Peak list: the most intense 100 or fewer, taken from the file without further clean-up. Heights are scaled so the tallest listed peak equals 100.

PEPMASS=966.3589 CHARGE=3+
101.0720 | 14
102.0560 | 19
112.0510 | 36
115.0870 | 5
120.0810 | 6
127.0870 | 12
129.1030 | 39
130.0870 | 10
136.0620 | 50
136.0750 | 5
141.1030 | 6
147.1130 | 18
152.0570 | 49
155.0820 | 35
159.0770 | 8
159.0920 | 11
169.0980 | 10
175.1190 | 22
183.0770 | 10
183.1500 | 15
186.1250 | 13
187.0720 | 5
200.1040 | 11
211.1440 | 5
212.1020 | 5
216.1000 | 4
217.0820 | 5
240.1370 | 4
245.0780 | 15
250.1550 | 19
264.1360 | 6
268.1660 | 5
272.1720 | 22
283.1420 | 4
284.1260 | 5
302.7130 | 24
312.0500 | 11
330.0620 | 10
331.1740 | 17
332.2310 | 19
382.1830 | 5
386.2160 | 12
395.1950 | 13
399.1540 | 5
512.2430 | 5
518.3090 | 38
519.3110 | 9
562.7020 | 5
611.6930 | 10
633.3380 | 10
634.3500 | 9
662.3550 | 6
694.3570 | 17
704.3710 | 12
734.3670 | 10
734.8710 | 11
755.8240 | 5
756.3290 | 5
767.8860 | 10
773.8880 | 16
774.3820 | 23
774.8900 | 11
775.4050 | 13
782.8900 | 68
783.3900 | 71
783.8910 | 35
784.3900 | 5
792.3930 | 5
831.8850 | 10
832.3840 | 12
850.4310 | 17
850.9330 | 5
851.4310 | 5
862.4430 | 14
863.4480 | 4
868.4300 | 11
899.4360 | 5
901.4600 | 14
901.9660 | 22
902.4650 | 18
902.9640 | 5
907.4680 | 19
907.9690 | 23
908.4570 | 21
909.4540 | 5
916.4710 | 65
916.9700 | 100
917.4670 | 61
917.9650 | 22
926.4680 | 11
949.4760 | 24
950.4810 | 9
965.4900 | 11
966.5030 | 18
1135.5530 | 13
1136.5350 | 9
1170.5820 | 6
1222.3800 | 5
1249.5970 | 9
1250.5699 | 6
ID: LPGEDS[Phospho]DS[Phospho]EDDEAQNGESSAADWGKK, probability 0.99
Calculated monoisotopic mass: 2896.0597 Da
Marked peaks:
| m/z | ion |
|---|---|
| 101.07 | immonium Q |
| 102.06 | immonium E |
| 129.10 | y1-H2O+ |
| 130.09 | y1-NH3+ |
| 147.11 | y1+ |
| 159.09 | immonium W |
| 183.15 | a2+ |
| 211.14 | b2+ |
| 250.16 | b3-H2O+ |
| 268.17 | b3+ |
| 332.23 | y3+ |
| 512.24 | b5+ |
| 518.31 | y4+ |
| 519.31 | y4+ isotope |
| 633.34 | y5+ |
| 704.37 | y6+ |
| 775.41 | y7+ |
| 862.44 | y8+ |
| 863.45 | y8+ isotope |
| 949.48 | y9+ |
| 950.48 | y9+ isotope |
| 1135.55 | y11+ |
| 1222.38 | b11-H3PO4+ |
| 1249.60 | y12+ |

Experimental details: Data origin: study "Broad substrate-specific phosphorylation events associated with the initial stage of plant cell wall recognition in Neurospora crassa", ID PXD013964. Organism(s): Neurospora crassa. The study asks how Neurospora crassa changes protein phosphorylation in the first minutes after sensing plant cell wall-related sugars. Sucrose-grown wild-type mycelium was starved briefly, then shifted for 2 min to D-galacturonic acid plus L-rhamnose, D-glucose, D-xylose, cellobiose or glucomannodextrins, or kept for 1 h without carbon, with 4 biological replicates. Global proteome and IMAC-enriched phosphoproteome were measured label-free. Conditions of this sample: strain: FGSC 2489; genotype: wild type; medium: Vogel's salts, pre-grown on 2% sucrose; treatment: D-galacturonic acid + L-rhamnose; dose: 1 mM each; time: 2 minute; extract: IMAC phosphopeptide enrichment. Enzyme used for proteolysis: trypsin. Spectra were acquired on Q Exactive.